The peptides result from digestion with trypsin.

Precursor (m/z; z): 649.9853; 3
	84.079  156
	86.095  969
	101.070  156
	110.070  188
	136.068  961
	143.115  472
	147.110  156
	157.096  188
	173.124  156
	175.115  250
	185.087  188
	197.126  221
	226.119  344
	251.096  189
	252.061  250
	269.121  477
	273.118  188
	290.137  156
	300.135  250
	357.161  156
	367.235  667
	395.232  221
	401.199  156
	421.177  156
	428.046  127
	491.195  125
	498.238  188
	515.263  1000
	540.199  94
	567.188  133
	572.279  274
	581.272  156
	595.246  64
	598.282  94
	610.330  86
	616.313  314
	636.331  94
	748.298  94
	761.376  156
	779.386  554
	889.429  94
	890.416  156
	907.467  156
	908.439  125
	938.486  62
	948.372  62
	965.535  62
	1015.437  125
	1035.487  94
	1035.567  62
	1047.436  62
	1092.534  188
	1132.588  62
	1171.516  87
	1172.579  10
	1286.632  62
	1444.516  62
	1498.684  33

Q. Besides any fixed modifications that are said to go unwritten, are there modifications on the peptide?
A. Yes. The peptide carries the following: cyclisation to pyroglutamate on the N-terminus.

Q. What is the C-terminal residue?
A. Arginine [R].

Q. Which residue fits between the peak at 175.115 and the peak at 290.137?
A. The spacing comes out at 115.022. That corresponds to aspartate (D), residue mass 115.027.

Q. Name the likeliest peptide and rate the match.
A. [Gln->pyro-Glu]-QIGIYSPNGQQYTPQDR
Confidence: firm
Could also be: none in contention

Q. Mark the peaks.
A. 175.115 y1, 290.137 y2, 515.263 y4, 616.313 y5, 779.386 y6, 907.467 y7, 1035.487 y8, 1092.534 y9, 395.232 b4, 273.118 y2-NH3, 498.238 y4-NH3, 598.282 y5-H2O, 300.135 y5-NH3++, 761.376 y6-H2O, 889.429 y7-H2O, 890.416 y7-NH3, 595.246 y10-NH3++, 1286.632 y11-NH3, 197.126 a2, 367.235 a4, 226.119 internal PQ, 86.095 imm(L/I), 101.070 imm(Q)

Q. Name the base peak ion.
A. The peak at m/z 515.263 is y4: the last 4 residues (PQDR), charge 1+.

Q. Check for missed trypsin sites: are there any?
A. Zero.

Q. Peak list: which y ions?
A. y1, y2, y4, y5, y6, y7, y8 and y9.

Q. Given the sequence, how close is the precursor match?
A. Error in ppm: +11.2 (calculated m/z 649.9780).